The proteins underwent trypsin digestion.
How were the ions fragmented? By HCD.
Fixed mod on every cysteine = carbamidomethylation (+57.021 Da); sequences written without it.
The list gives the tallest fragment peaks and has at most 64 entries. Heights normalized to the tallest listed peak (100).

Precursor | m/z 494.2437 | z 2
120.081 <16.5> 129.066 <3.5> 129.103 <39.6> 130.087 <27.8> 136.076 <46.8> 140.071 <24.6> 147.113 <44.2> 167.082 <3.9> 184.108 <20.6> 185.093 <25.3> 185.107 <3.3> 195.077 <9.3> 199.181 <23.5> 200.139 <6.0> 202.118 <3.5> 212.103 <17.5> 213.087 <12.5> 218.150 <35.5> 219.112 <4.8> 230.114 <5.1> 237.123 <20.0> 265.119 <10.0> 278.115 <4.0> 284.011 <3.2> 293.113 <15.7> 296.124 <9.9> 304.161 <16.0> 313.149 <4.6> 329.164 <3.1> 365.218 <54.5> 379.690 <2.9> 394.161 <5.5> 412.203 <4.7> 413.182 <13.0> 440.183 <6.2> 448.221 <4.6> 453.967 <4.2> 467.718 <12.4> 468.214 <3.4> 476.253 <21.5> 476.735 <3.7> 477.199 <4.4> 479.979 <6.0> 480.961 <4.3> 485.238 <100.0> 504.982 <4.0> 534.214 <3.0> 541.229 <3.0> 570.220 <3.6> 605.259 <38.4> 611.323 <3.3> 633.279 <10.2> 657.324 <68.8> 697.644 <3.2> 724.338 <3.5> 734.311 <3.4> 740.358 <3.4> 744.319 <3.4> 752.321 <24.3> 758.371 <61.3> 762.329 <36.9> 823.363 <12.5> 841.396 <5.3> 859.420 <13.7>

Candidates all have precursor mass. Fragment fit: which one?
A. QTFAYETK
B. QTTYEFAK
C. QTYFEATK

Option: B; peptide: QTTYEFAK. Matched b and y ions by option: 6 for A, 9 for B and 5 for C.

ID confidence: 99%
Assigned peaks:
- 120.081: immonium F
- 129.103: y1-H2O
- 130.087: y1-NH3
- 136.076: immonium Y
- 147.113: y1
- 200.139: y2-H2O
- 202.118: a2
- 212.103: b2-H2O
- 213.087: b2-NH3
- 218.150: y2
- 219.112: int(FA)
- 230.114: b2
- 237.123: int(TY-CO)
- 265.119: int(TY)
- 293.113: int(YE)
- 313.149: b3-H2O
- 329.164: y5++
- 365.218: y3
- 379.690: y6++
- 394.161: int(TYE)
- 440.183: int(YEF)
- 476.253: y4-H2O
- 477.199: b4-NH3
- 485.238: p-H2O++
- 541.229: int(TYEF)
- 605.259: b5-H2O
- 657.324: y5
- 740.358: y6-H2O
- 752.321: b6-H2O
- 758.371: y6
- 823.363: b7-H2O
- 859.420: y7